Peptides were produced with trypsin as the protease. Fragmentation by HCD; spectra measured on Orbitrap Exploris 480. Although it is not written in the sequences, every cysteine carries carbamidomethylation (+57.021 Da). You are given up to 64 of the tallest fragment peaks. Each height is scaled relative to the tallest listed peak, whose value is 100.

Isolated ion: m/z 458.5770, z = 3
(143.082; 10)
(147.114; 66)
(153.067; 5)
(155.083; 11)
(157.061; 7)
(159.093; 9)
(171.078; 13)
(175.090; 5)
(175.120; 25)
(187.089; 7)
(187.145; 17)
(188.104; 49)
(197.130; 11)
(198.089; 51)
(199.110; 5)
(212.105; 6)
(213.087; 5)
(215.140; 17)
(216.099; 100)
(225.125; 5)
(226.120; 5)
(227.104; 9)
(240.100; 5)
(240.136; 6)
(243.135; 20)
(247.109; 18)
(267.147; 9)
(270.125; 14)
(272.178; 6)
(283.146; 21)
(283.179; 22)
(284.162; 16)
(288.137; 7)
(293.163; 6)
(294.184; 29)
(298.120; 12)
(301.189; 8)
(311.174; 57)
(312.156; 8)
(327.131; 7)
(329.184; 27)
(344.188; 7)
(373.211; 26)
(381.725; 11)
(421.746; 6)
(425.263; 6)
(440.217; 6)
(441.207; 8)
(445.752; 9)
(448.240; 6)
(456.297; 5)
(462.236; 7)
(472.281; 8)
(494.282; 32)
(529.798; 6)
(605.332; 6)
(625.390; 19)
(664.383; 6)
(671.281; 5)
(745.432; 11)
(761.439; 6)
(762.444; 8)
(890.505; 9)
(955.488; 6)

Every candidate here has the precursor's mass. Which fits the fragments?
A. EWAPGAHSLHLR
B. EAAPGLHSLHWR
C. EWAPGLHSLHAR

A; EWAPGAHSLHLR.

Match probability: 0.99
Assigned peaks:
159.093,imm(W)
175.120,y1
288.137,a2
298.120,b2-H2O
373.211,y6-NH3(2+)
381.725,y6(2+)
425.263,y3
445.752,y8(2+)
494.282,y9(2+)
529.798,y10(2+)
625.390,y5
762.444,y6
890.505,y8